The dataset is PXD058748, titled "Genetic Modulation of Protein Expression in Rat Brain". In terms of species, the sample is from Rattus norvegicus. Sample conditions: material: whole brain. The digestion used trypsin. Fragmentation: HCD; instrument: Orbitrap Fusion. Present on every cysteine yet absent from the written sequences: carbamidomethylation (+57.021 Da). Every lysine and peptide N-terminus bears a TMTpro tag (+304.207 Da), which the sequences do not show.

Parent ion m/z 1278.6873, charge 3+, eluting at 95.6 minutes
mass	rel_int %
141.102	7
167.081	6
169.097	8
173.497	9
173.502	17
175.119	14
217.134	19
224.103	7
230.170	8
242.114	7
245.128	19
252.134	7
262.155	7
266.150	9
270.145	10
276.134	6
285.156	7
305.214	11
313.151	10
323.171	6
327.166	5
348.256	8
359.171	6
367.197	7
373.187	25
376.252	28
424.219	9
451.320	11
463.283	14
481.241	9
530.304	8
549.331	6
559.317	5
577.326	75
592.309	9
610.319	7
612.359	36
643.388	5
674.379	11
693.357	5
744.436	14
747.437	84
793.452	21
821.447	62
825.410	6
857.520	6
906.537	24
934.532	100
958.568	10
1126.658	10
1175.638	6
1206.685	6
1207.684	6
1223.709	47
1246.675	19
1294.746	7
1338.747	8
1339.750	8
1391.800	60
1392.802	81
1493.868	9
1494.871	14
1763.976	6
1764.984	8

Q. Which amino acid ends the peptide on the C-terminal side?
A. That is arginine (R).

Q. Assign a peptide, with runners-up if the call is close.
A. ASNPFLPSGAPATGPSVTNPFQPAPPATLTLNQLR
Posterior probability: 99%

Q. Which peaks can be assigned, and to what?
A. 175.119 is y1, 530.304 is y4, 643.388 is y5, 744.436 is y6, 857.520 is y7, 958.568 is y8, 1126.658 is y10, 1223.709 is y11, 612.359 is y11 2+, 1294.746 is y12, 1391.800 is y13, 1763.976 is y16, 376.252 is b1, 463.283 is b2, 577.326 is b3, 674.379 is b4, 821.447 is b5, 934.532 is b6, 1175.638 is b9, 1246.675 is b10, 1206.685 is y11-NH3, 559.317 is b3-H2O, 348.256 is a1, 549.331 is a3, 793.452 is a5, 906.537 is a6, 141.102 is AP-CO internal, 169.097 is AP internal, 217.134 is PF-CO internal, 224.103 is PSG-H2O internal, 242.114 is PSG internal, 245.128 is PF internal, 252.134 is PAT-H2O internal, 266.150 is PAP internal, 270.145 is PAT internal, 276.134 is FQ internal, 313.151 is TNP internal, 327.166 is PATG internal, 359.171 is NPF internal, 367.197 is PPAT internal, 373.187 is PFQ internal, 424.219 is PATGP internal, 481.241 is PSGAPA internal, 305.214 is tag ion, 1207.684 is y11-NH3 iso1, 1392.802 is y13 iso1, 1764.984 is y16 iso1

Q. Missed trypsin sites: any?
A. None were missed.

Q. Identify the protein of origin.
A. Epsin-1 (Epn1, O88339), residues 499 to 533.

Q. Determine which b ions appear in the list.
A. b1, b2, b3, b4, b5, b6, b9 and b10.